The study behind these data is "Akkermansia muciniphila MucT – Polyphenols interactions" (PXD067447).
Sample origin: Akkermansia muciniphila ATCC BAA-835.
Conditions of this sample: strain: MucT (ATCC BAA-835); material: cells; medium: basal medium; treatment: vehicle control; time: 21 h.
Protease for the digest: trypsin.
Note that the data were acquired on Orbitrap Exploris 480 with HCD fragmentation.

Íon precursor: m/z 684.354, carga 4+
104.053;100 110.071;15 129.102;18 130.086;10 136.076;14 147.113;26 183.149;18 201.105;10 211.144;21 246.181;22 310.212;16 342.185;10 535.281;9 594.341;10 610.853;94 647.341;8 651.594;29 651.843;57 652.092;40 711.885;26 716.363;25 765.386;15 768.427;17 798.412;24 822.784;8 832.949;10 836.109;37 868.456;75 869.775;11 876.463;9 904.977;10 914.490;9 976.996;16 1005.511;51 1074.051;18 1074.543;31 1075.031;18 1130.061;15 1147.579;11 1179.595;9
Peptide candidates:
1) MPLVFHGGSGSELSDIREAVSYGVVK (0.99)
Modifications: none
Elemental formula: C121H192N32O38S
Matched intensity: 88%
Bonds covered: 15 of 25
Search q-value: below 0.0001
Taxon: Akkermansia muciniphila
Observed mass: 2733.387 Da
Annotation: Imm-M at 104.053; y_11++ at 610.853; y_25+++ at 868.456; y_25++++ isotope at 651.843; y_20++ at 1005.511; y_25++++ 2nd isotope at 652.092; y_24+++ at 836.109; y_25++++ at 651.594; y_13++ at 711.885; y_1 at 147.113; y_21+++ at 716.363; y_23+++ at 798.412; y_2 at 246.181; int(PL) at 211.144; int(PL-CO) at 183.149; y_1-H2O at 129.102; y_21++ at 1074.051; y_14++ at 768.427; y_19++ at 976.996; int(PLV) at 310.212; y_22+++ at 765.386; Imm-H at 110.071; Imm-Y at 136.076; y_22++ at 1147.579; a_2 at 201.105; int(PLVFH) at 594.341; b_3 at 342.185; y_15++ at 832.949; y_1-NH3 at 130.086; y_17++ at 904.977; y_16++ at 876.463